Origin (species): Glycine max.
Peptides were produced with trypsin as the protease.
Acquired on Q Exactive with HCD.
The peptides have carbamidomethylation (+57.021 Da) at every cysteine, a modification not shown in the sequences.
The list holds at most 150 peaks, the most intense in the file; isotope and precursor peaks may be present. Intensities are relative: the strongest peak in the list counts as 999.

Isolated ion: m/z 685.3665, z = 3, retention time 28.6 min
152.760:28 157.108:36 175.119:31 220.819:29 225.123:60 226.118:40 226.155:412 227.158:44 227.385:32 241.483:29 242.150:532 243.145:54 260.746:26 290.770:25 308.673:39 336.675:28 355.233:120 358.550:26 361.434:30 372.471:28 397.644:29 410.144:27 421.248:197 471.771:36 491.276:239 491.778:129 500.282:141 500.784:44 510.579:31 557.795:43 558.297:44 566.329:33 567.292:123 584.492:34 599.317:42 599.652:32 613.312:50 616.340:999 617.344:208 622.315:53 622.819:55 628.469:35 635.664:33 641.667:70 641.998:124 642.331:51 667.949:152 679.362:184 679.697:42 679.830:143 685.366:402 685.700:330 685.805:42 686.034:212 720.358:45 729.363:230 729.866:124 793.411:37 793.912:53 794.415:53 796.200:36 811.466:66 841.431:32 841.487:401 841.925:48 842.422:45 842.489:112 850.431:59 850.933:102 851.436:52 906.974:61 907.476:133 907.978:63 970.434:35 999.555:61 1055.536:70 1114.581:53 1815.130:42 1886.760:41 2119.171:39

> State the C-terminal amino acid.
It is arginine (R).

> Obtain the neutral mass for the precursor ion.
Multiplying (m/z − 1.00728) by 3 gives a neutral mass of 2053.078 Da.

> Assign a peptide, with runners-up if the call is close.
LQLNKVDEN[Deamidated]GTPKPSSLGR
Chance of being right: 99%
Could also be: none found

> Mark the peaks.
157.11 [y1-H2O]; 175.12 [y1]; 225.12 [b2-NH3]; 226.16 [internal PK]; 227.16 [internal PK isotope]; 242.15 [b2]; 243.15 [internal NK]; 308.67 [y6++]; 355.23 [b3]; 421.25 [y8++]; 471.77 [y9++]; 491.28 [y10-H2O++]; 491.78 [y10-H2O++ isotope]; 500.28 [y10++]; 500.78 [y10++ isotope]; 557.80 [y11++]; 558.30 [y11++ isotope]; 567.29 [y16+++]; 599.32 [y6-NH3]; 613.31 [y12-H2O++]; 616.34 [y6]; 617.34 [y6 isotope]; 622.32 [y12++]; 622.82 [y12++ isotope]; 679.36 [prec-H2O+++]; 679.70 [prec-H2O+++ isotope]; 679.83 [y13++]; 685.37 [prec+++]; 685.70 [prec+++ isotope]; 686.03 [prec+++ 2nd isotope]; 720.36 [y14-H2O++]; 729.36 [y14++]; 729.87 [y14++ isotope]; 793.41 [y15++]; 793.91 [y15++ isotope]; 794.42 [y15++ 2nd isotope]; 811.47 [b7]; 841.43 [y16-H2O++]; 841.49 [y8]; 841.93 [y16-NH3++]; 842.42 [y16-NH3++ isotope]; 842.49 [y8 isotope]; 850.43 [y16++]; 850.93 [y16++ isotope]; 851.44 [y16++ 2nd isotope]; 906.97 [y17++]; 999.56 [y10]; 1055.54 [b9]; 1114.58 [y11]